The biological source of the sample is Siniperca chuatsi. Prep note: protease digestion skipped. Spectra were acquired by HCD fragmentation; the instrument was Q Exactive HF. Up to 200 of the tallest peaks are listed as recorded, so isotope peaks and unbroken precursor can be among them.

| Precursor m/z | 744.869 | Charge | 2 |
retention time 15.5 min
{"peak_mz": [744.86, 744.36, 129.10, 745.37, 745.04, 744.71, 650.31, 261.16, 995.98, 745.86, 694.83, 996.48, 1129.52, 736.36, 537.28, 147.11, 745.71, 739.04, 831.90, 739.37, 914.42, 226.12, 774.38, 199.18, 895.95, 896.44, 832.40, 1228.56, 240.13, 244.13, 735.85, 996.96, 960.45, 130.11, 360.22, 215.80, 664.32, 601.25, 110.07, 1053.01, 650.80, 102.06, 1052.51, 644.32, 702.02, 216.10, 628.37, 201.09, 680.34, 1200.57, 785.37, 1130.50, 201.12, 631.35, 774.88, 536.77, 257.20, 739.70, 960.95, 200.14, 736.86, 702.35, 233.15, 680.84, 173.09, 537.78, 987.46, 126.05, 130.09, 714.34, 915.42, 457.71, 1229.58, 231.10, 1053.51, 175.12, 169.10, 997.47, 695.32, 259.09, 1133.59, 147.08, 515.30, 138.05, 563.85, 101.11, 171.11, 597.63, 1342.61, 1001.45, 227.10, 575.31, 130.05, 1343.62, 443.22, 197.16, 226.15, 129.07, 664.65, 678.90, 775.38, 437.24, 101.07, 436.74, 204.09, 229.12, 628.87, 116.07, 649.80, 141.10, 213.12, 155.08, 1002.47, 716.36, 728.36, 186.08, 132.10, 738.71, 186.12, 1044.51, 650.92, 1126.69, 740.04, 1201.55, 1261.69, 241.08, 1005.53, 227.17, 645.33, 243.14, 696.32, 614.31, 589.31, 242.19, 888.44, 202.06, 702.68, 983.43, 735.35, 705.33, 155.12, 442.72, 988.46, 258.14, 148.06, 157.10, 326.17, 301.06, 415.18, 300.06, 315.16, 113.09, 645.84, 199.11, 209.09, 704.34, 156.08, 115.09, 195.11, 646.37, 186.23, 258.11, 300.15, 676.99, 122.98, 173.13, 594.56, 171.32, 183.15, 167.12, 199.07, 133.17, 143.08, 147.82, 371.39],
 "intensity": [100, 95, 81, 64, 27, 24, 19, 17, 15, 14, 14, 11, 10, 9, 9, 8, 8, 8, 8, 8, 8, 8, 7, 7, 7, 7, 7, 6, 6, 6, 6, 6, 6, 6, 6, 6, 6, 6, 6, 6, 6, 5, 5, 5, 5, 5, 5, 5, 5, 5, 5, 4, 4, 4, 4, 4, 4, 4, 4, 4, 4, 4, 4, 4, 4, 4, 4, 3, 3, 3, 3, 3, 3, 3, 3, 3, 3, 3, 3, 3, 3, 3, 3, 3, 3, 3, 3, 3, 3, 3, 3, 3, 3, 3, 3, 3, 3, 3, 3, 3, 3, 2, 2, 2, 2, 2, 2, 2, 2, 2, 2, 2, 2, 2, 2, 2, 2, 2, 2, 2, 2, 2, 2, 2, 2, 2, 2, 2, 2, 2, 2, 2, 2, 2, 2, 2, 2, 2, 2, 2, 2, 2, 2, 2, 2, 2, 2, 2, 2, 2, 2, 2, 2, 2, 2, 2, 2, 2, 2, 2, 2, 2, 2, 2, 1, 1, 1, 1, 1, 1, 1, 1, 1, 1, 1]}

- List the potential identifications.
  EERADIAESQVNK (prob. 0.99)

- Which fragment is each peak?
  101.07: imm Q, 101.11: imm K, 102.06: a1+, 129.10: y1-H2O+, 130.09: y1-NH3+, 130.11: y1-H2O+ 13C, 147.11: y1+, 231.10: a2+, 241.08: b2-H2O+, 243.14: y2-H2O+, 244.13: y2-NH3+, 259.09: b2+, 261.16: y2+, 300.15: int(ADI), 315.16: int(SQV), 360.22: y3+, 457.71: b8++, 575.31: y5+, 601.25: b5+, 680.34: y12++, 680.84: y12++ 13C, 704.34: y6+, 714.34: b6+, 735.85: p-H2O++, 736.36: p-NH3++, 736.86: p-NH3++ 13C, 785.37: b7+, 914.42: b8+, 915.42: b8+ 13C, 983.43: b9-H2O+, 1001.45: b9+, 1129.52: b10+, 1228.56: b11+, 1342.61: b12+, 1343.62: b12+ 13C

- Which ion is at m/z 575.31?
  At m/z 575.31: y5+, corresponding to the last 5 residues (SQVNK), charge 1+.

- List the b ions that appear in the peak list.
  b2, b5, b6, b7, b8, b9, b10, b11 and b12.

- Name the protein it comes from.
  Slow skeletal muscle myosin heavy chain isoform 1 (V5RFJ8), residues 1911 to 1923; the same sequence is also encoded elsewhere (other genes: 1).

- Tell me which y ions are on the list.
  y1, y2, y3, y5, y6 and y12.